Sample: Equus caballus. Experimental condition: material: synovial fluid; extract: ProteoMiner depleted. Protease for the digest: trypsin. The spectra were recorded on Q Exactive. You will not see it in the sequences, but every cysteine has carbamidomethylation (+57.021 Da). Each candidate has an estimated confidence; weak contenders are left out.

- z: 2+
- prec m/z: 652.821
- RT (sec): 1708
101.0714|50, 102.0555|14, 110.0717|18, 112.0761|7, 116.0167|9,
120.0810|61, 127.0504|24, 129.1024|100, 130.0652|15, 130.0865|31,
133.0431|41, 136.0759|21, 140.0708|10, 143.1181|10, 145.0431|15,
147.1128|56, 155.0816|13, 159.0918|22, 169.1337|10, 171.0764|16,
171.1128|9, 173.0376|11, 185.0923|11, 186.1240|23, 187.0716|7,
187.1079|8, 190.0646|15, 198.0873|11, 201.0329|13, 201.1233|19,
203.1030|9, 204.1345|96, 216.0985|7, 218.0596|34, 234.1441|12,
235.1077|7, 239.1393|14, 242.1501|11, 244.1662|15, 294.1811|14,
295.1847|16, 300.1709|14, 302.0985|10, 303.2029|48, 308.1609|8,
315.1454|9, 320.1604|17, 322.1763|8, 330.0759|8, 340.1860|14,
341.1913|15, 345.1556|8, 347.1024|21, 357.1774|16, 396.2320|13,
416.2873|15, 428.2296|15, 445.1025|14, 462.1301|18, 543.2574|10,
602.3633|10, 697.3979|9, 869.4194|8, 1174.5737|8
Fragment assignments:
mz,ion
147.11,y1
204.13,y2
303.20,y3
416.29,y4
602.36,y5
218.06,b2
347.10,b3
462.13,b4
129.10,y1-H2O
130.09,y1-NH3
186.12,y2-H2O
187.11,y2-NH3
133.04,a1
190.06,a2
302.10,int GED
357.18,int DLQ
428.23,int LQW
543.26,int DLQW
101.07,immonium Q
102.06,immonium E
159.09,immonium W
Putative peptide: CGEDLQWLVGK, 99%
Mods: only the fixed ones
Calculated mass: 1303.6231 Da
Source protein: Complement component C7 (C7, A0A9L0TLN0)
Protein positions: 826-836
Residues the ladder does not order: C1-G2, L5-Q6